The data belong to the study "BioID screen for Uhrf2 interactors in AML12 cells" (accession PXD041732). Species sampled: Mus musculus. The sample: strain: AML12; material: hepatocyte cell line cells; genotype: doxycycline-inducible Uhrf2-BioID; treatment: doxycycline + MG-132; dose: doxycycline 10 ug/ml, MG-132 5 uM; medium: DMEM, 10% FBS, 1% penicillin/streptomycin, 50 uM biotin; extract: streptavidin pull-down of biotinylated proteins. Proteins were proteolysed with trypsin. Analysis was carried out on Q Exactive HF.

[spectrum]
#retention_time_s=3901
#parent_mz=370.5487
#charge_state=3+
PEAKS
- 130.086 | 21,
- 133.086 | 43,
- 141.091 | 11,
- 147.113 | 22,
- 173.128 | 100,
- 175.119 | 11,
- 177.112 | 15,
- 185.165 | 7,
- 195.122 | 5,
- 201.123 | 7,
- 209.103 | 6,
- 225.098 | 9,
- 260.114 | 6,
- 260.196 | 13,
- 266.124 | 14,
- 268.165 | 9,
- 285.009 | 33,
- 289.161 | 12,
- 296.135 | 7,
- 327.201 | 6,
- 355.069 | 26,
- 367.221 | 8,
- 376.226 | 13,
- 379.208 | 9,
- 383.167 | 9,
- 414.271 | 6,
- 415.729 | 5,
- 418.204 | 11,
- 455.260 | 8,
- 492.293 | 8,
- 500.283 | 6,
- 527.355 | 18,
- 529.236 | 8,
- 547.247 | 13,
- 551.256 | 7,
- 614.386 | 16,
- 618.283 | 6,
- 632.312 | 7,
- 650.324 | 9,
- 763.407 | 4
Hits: {"SLGTHSPAVLK": "high"}
Mods: none; Elemental formula: C49H84N14O15; Theoretical neutral mass: 1108.6241 Da; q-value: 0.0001; Organism: Mus musculus; Order not shown by the fragments: S1-L2, G3-T4, P7-V9
Fragment assignments: 173.13 (a2) | 147.11 (y1) | 130.09 (y1-NH3) | 527.36 (y5) | 614.39 (y6) | 260.20 (y2) | 376.23 (y7++) | 383.17 (GTHS internal) | 268.17 (PAV internal) | 225.10 (HS internal) | 455.26 (y9++) | 367.22 (y7-H2O++) | 201.12 (b2) | 296.14 (GTH internal)